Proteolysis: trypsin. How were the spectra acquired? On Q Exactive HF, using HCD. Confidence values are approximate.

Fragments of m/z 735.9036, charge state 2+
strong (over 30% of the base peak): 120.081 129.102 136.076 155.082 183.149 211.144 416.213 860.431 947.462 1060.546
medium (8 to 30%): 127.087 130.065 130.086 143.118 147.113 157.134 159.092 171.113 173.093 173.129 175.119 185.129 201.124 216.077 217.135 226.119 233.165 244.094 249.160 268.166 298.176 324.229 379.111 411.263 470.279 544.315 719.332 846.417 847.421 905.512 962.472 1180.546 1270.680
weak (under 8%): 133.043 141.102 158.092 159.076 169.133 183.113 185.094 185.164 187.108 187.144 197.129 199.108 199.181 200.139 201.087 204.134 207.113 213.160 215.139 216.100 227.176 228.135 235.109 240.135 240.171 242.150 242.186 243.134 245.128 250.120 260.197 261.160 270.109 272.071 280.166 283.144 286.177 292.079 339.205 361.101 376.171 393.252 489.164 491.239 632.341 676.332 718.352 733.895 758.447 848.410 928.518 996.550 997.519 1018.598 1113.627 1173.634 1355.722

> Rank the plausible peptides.
SLPLLSPMSEIAGR (prob. 99%)

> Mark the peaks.
y8 = 860.431; y9 = 947.462; y10 = 1060.546; y1 = 175.119; a2 = 173.129; b2 = 201.124; internal LPL = 324.229; y12 = 1270.680; b3 = 298.176; b4 = 411.263; b4-H2O = 393.252; y11 = 1173.634; y1-NH3 = 158.092; internal IAG = 242.150; b2-H2O = 183.113; y6 = 632.341; b3-H2O = 280.166

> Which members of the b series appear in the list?
b2, b3 and b4.

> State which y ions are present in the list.
y1, y6, y8, y9, y10, y11 and y12.

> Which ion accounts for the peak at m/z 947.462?
You are looking at y9 at m/z 947.462, which corresponds to the last 9 residues (SPMSEIAGR), charge 1+.